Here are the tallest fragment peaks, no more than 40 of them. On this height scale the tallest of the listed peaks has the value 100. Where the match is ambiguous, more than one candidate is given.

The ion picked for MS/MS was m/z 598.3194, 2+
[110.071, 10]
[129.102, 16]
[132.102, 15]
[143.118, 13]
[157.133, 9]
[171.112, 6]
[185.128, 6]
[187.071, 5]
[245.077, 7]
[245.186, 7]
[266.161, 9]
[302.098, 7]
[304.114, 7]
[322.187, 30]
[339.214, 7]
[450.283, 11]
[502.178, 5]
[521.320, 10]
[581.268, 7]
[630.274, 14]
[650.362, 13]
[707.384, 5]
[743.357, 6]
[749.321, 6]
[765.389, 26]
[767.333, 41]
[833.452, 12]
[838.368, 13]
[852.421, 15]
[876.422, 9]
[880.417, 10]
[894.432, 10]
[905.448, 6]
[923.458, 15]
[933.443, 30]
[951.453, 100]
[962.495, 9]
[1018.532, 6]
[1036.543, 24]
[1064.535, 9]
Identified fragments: 132.102 is y1 | 245.186 is y2 | 185.128 is b2 | 322.187 is b3 | 450.283 is b4 | 521.320 is b5 | 650.362 is b6 | 765.389 is b7 | 894.432 is b8 | 951.453 is b9 | 1064.535 is b10 | 876.422 is b8-H2O | 933.443 is b9-H2O | 157.133 is a2 | 923.458 is a9 | 1036.543 is a10 | 143.118 is internal GI-CO | 171.112 is internal GI | 187.071 is internal EG | 245.077 is internal ED | 266.161 is internal HK | 302.098 is internal DEG | 110.071 is immonium H
Top candidate: LAHKAEDEGIL
Conf.: 99%
Modifications: none
Intensity explained: 67%
Cleavages seen: 9 of 10
From protein: Dihydrolipoyl dehydrogenase, mitochondrial (dld-1, O17953)
Taxon: Caenorhabditis elegans
Peptide ends: one end was not made by the enzyme
Order taken from the database: L1-A2

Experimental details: The sample originates from Caenorhabditis elegans. Experimental condition: strain: syp-4::ha(ie29); gfp::cosa-1(meIs8); genotype: HA-tagged SYP-4, GFP-tagged COSA-1; material: meiotic nuclei from germline; time: young adult (48 hours after L1); medium: peptone-enriched nematode growth medium with E. coli OP50; treatment: bait: anti-HA antibody (SYP-4::HA); extract: anti-HA immunoprecipitation, in-gel digestion. For digestion, chymotrypsin was used.